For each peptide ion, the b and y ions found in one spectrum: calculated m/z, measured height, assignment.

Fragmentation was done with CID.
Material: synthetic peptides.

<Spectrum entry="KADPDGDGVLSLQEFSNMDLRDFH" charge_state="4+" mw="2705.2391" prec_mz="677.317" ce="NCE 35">
<mz_array>200.139 229.791 264.127 268.133 287.640 303.145 315.166 344.182 350.151 378.662 378.838 401.696 412.219 418.172 428.196 467.216 484.738 513.561 524.237 527.246 528.254 551.256 567.753 574.273 580.267 584.796 617.961 641.288 648.825 650.984 669.991 687.357 699.294 705.809 708.334 713.346 727.341 756.316 769.838 786.881 802.384 826.380 830.397 836.376 851.064 855.384 860.055 869.896 887.418 926.438 933.425 952.938 968.468 975.973 1004.483 1010.452 1047.468 1055.500 1061.997 1066.994 1090.507 1134.500 1168.584 1196.547 1202.558 1281.568 1296.643 1425.686</mz_array>
<intensity_array>3 5 6 7 7 42 34 32 17 20 15 14 12 21 145 37 135 61 88 38 187 45 128 46 183 154 186 459 270 44 5 32 66 519 32 261 46 246 1000 105 62 356 76 31 26 363 44 975 56 956 21 55 104 19 21 25 5 45 2 7 8 5 23 2 3 1 3 1</intensity_array>
<annotation>"b2" "y5³⁺" "b5²⁺" "y6³⁺" "y4²⁺" "y2" "b3" "y5²⁺" "b7²⁺" "b8²⁺" "y9³⁺" "y6²⁺" "b4" "y3" "b9²⁺" "y7²⁺" "b10²⁺" "y12³⁺" "y8²⁺" "b5" "b11²⁺" "y13³⁺" "y9²⁺" "y4" "y14³⁺" "b12²⁺" "y15³⁺" "y10²⁺" "b13²⁺" "y16³⁺" "y17³⁺" "y5" "b7" "y11²⁺" "y18³⁺" "b14²⁺" "y19³⁺" "b8" "y12²⁺" "b15²⁺" "y6" "y13²⁺" "b16²⁺" "y22³⁺" "b23³⁺" "b9" "y23³⁺" "y14²⁺" "b17²⁺" "y15²⁺" "y7" "b18²⁺" "b10" "y16²⁺" "y17²⁺" "b19²⁺" "y8" "b11" "y18²⁺" "b20²⁺" "y19²⁺" "y9" "b12" "y21²⁺" "b22²⁺" "y10" "b13" "b14"</annotation>
</Spectrum>

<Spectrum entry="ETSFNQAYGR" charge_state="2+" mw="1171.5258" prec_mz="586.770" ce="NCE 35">
<mz_array>175.119 231.098 232.140 297.653 318.130 354.675 395.204 428.209 465.198 466.241 471.725 522.249 579.241 594.299 707.299 708.342 778.337 855.411 941.400 942.443 998.421 1043.490</mz_array>
<intensity_array>26 70 802 8 20 27 1000 75 42 981 353 44 18 292 51 688 57 118 68 407 15 2</intensity_array>
<annotation>"y1" "b2" "y2" "y5²⁺" "b3" "y6²⁺" "y3" "y7²⁺" "b4" "y4" "y8²⁺" "y9²⁺" "b5" "y5" "b6" "y6" "b7" "y7" "b8" "y8" "b9" "y9"</annotation>
</Spectrum>

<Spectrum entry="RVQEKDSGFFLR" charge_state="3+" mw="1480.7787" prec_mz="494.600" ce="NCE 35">
<mz_array>144.605 175.119 218.139 256.177 257.143 288.203 291.674 320.184 321.190 363.700 378.704 384.235 421.214 422.220 435.271 450.730 485.261 513.278 524.265 549.783 582.340 597.799 613.812 639.361 641.373 654.341 663.346 726.393 756.400 841.420 843.432 900.453 969.515 1047.522 1098.558 1194.590 1226.616</mz_array>
<intensity_array>1 100 3 155 22 113 48 2 54 18 967 472 27 302 571 71 305 856 35 15 436 44 20 775 492 83 58 1000 100 676 44 9 17 4 6 1 1</intensity_array>
<annotation>"y2²⁺" "y1" "y3²⁺" "b2" "b4²⁺" "y2" "y4²⁺" "y5²⁺" "b5²⁺" "y6²⁺" "b6²⁺" "b3" "y7²⁺" "b7²⁺" "y3" "b8²⁺" "y8²⁺" "b4" "b9²⁺" "y9²⁺" "y4" "b10²⁺" "y10²⁺" "y5" "b5" "b11²⁺" "y11²⁺" "y6" "b6" "y7" "b7" "b8" "y8" "b9" "y9" "b10" "y10"</annotation>
</Spectrum>

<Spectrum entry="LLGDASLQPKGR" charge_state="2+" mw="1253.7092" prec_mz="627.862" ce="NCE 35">
<mz_array>227.175 232.140 284.197 349.719 360.235 393.235 399.224 428.754 457.288 470.261 486.267 512.295 514.778 557.293 571.320 585.347 670.377 698.431 785.463 798.436 856.500 895.488 971.527 1023.583 1028.548 1080.605 1141.632</mz_array>
<intensity_array>57 61 41 12 24 28 95 253 1000 59 69 18 758 59 292 317 57 201 346 182 310 12 48 21 363 28 8</intensity_array>
<annotation>"b2" "y2" "b3" "y6²⁺" "y3" "y7²⁺" "b4" "y8²⁺" "y4" "b5" "y9²⁺" "b10²⁺" "y10²⁺" "b6" "y11²⁺" "y5" "b7" "y6" "y7" "b8" "y8" "b9" "y9" "b10" "y10" "b11" "y11"</annotation>
</Spectrum>

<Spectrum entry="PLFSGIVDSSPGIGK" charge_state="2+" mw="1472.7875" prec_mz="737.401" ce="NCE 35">
<mz_array>211.144 317.218 358.213 374.240 430.230 445.245 471.293 502.266 515.282 558.325 615.350 632.333 645.357 714.419 760.384 829.445 859.452 916.477 972.536 1003.509 1029.557 1100.562 1116.589 1157.584 1263.658 1270.668 1327.689 1376.742</mz_array>
<intensity_array>34 24 153 23 14 122 515 153 7 217 511 120 440 328 566 320 1000 95 222 212 408 11 417 36 456 210 40 12</intensity_array>
<annotation>"b2" "y3" "b3" "y4" "y9²⁺" "b4" "y5" "b5" "y11²⁺" "y6" "b6" "y13²⁺" "y7" "b7" "y8" "b8" "y9" "b9" "y10" "b10" "y11" "b11" "y12" "b12" "y13" "b13" "b14" "y14"</annotation>
</Spectrum>

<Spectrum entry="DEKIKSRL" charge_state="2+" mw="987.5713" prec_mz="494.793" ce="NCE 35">
<mz_array>245.077 252.169 288.203 308.711 351.195 373.172 375.235 429.246 437.279 486.256 503.330 614.351 616.414 701.383 744.509 857.484 873.552</mz_array>
<intensity_array>48 10 16 11 14 69 90 360 412 1000 33 83 115 16 156 151 5</intensity_array>
<annotation>"b2" "y4²⁺" "y2" "y5²⁺" "b6²⁺" "b3" "y3" "b7²⁺" "y7²⁺" "b4" "y4" "b5" "y5" "b6" "y6" "b7" "y7"</annotation>
</Spectrum>

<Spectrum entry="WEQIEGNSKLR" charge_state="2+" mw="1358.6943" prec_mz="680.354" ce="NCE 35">
<mz_array>288.203 309.190 316.129 337.701 402.222 416.298 444.188 458.764 503.330 522.793 536.757 557.272 587.315 593.299 617.373 674.394 686.314 743.336 803.437 857.379 916.521 944.411 1044.580 1072.506 1173.622 1185.590</mz_array>
<intensity_array>124 2 191 25 13 59 324 18 108 472 5 107 242 30 92 665 33 17 1000 15 598 14 432 32 47 111</intensity_array>
<annotation>"y2" "y5²⁺" "b2" "y6²⁺" "y7²⁺" "y3" "b3" "y8²⁺" "y4" "y9²⁺" "b9²⁺" "b4" "y10²⁺" "b10²⁺" "y5" "y6" "b5" "b6" "y7" "b7" "y8" "b8" "y9" "b9" "y10" "b10"</annotation>
</Spectrum>

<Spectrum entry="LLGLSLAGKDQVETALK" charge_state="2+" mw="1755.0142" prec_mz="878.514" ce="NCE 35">
<mz_array>260.197 284.197 331.234 397.281 427.279 432.282 452.243 484.313 516.290 544.801 561.324 580.320 597.397 598.356 636.862 660.393 662.877 668.434 680.378 713.401 725.456 736.920 748.920 765.430 788.451 805.462 821.972 853.551 903.478 968.578 1031.573 1088.595 1096.636 1159.632 1195.704 1272.716 1324.747 1359.748 1425.795 1472.832 1496.832 1529.853 1609.916 1642.937</mz_array>
<intensity_array>22 72 43 57 3 137 4 76 2 19 115 58 54 34 71 70 29 240 196 86 34 91 75 568 258 43 73 126 399 222 211 1000 70 775 167 259 183 339 71 6 135 42 74 2</intensity_array>
<annotation>"y2" "b3" "y3" "b4" "b9²⁺" "y4" "y8²⁺" "b5" "y9²⁺" "y10²⁺" "y5" "y11²⁺" "b6" "b12²⁺" "y12²⁺" "y6" "b13²⁺" "b7" "y13²⁺" "b14²⁺" "b8" "y14²⁺" "b15²⁺" "y15²⁺" "y7" "b16²⁺" "y16²⁺" "b9" "y8" "b10" "y9" "y10" "b11" "y11" "b12" "y12" "b13" "y13" "b14" "y14" "b15" "y15" "b16" "y16"</annotation>
</Spectrum>

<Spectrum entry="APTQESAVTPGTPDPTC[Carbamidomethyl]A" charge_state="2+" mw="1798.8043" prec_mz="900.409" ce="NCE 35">
<mz_array>250.086 270.145 351.133 398.203 448.186 527.246 563.213 614.278 660.266 685.315 761.313 784.384 818.335 885.431 915.388 982.484 1016.435 1039.505 1115.504 1140.553 1186.541 1237.606 1273.573 1352.633 1402.615 1449.686 1530.674 1550.733 1631.722</mz_array>
<intensity_array>1 1 2 4 52 12 4 9 128 28 17 730 15 461 1000 10 948 11 19 103 8 1 6 20 2 1 1 9 1</intensity_array>
<annotation>"y2" "b3" "y3" "b4" "y4" "b5" "y5" "b6" "y6" "b7" "y7" "b8" "y8" "b9" "y9" "b10" "y10" "b11" "y11" "b12" "y12" "b13" "y13" "b14" "y14" "b15" "y15" "b16" "y16"</annotation>
</Spectrum>

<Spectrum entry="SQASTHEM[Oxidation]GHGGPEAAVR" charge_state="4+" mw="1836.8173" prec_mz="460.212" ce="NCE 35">
<mz_array>173.116 175.119 208.634 216.098 273.156 274.187 287.135 306.640 317.498 321.682 345.224 350.193 361.482 366.510 371.162 374.167 378.704 399.496 409.524 416.262 444.679 447.233 475.215 488.893 498.541 517.904 522.220 541.720 545.304 549.261 555.242 570.230 598.741 612.274 613.783 642.357 647.267 682.312 699.378 732.836 747.307 756.400 875.900</mz_array>
<intensity_array>1 3 3 68 2 3 11 1 1 22 8 1 2 2 2 1 7 2 4 45 115 28 9 14 4 74 1 1000 8 8 1 2 9 1 7 7 1 3 1 2 3 4 1</intensity_array>
<annotation>"y3²⁺" "y1" "y4²⁺" "b2" "y5²⁺" "y2" "b3" "b6²⁺" "y10³⁺" "y6²⁺" "y3" "y7²⁺" "b10³⁺" "y11³⁺" "b7²⁺" "b4" "y8²⁺" "b12³⁺" "y12³⁺" "y4" "b8²⁺" "y9²⁺" "b5" "y14³⁺" "b15³⁺" "y15³⁺" "b16³⁺" "b10²⁺" "y5" "y11²⁺" "b17³⁺" "b11²⁺" "b12²⁺" "b6" "y12²⁺" "y6" "b13²⁺" "y13²⁺" "y7" "y14²⁺" "b15²⁺" "y8" "y17²⁺"</annotation>
</Spectrum>

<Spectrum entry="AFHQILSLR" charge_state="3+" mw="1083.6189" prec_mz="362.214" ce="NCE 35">
<mz_array>144.605 175.119 188.121 219.113 242.619 244.663 288.203 299.161 301.205 355.703 356.172 375.235 399.219 433.764 455.761 484.230 488.319 507.298 597.314 601.403 710.398 729.462 797.430</mz_array>
<intensity_array>1 24 35 27 10 75 60 134 6 106 270 1000 17 167 3 29 263 165 171 4 16 2 1</intensity_array>
<annotation>"y2²⁺" "y1" "y3²⁺" "b2" "b4²⁺" "y4²⁺" "y2" "b5²⁺" "y5²⁺" "b6²⁺" "b3" "y3" "b7²⁺" "y7²⁺" "b8²⁺" "b4" "y4" "y8²⁺" "b5" "y5" "b6" "y6" "b7"</annotation>
</Spectrum>

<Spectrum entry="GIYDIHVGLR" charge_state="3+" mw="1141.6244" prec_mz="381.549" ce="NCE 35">
<mz_array>171.113 173.116 175.119 222.650 288.203 291.180 334.176 345.224 347.722 350.177 399.711 405.235 428.222 444.293 449.203 484.764 543.309 562.287 581.352 694.436 699.346 798.414 809.463</mz_array>
<intensity_array>1000 6 9 7 7 45 65 49 635 14 16 537 2 49 97 1 5 4 23 11 2 6 2</intensity_array>
<annotation>"b2" "y3²⁺" "y1" "y4²⁺" "y2" "y5²⁺" "b3" "y3" "y6²⁺" "b6²⁺" "b7²⁺" "y7²⁺" "b8²⁺" "y4" "b4" "b9²⁺" "y9²⁺" "b5" "y5" "y6" "b6" "b7" "y7"</annotation>
</Spectrum>

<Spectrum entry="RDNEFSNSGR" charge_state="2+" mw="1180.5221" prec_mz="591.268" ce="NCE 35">
<mz_array>175.119 232.140 272.135 319.172 334.162 375.164 386.178 432.186 433.215 455.704 475.702 504.212 513.218 515.221 520.247 662.289 667.316 749.321 796.358 863.364 910.401 950.396 1007.418 1025.428</mz_array>
<intensity_array>153 40 462 111 10 54 178 87 125 16 64 70 170 887 271 434 975 235 297 367 1000 269 595 705</intensity_array>
<annotation>"y1" "y2" "b2" "y3" "y6²⁺" "b6²⁺" "b3" "b7²⁺" "y4" "y8²⁺" "b8²⁺" "b9²⁺" "y9²⁺" "b4" "y5" "b5" "y6" "b6" "y7" "b7" "y8" "b8" "b9" "y9"</annotation>
</Spectrum>

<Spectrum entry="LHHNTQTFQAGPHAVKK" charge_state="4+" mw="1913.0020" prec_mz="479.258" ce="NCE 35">
<mz_array>138.108 147.113 168.089 194.608 223.160 227.147 244.458 246.154 251.150 275.208 278.140 291.690 302.154 327.163 340.216 361.542 366.183 368.727 369.849 374.276 388.209 393.528 395.224 404.245 412.535 416.707 437.910 444.886 445.313 468.275 490.241 490.573 502.252 509.607 514.252 541.809 547.274 554.270 555.294 582.372 589.973 592.333 600.980 603.300 618.299 656.362 666.826 679.425 706.886 731.358 736.446 763.907 770.874 807.484 820.408 832.406 832.437 884.456 900.966 935.542 979.474 1082.611 1107.533 1178.570</mz_array>
<intensity_array>1 44 1 2 23 13 23 3 132 22 10 12 249 22 45 22 511 51 9 26 75 17 124 130 26 144 75 37 48 290 121 121 71 28 36 488 53 102 164 45 373 1000 140 137 92 258 7 33 26 42 26 8 22 32 125 18 18 2 2 9 10 1 3 4</intensity_array>
<annotation>"y2²⁺" "y1" "b4³⁺" "b3²⁺" "y4²⁺" "y6³⁺" "b6³⁺" "y7³⁺" "b2" "y2" "b7³⁺" "y5²⁺" "b5²⁺" "b8³⁺" "y6²⁺" "y10³⁺" "b6²⁺" "y7²⁺" "b9³⁺" "y3" "b3" "b10³⁺" "y11³⁺" "y8²⁺" "b11³⁺" "b7²⁺" "y12³⁺" "b12³⁺" "y4" "y9²⁺" "b8²⁺" "b13³⁺" "b4" "y14³⁺" "b14³⁺" "y10²⁺" "b15³⁺" "b9²⁺" "y15³⁺" "y5" "b16³⁺" "y11²⁺" "y16³⁺" "b5" "b11²⁺" "y12²⁺" "b12²⁺" "y6" "y13²⁺" "b6" "y7" "y14²⁺" "b14²⁺" "y8" "b15²⁺" "b7" "y15²⁺" "b16²⁺" "y16²⁺" "y9" "b8" "y10" "b9" "b10"</annotation>
</Spectrum>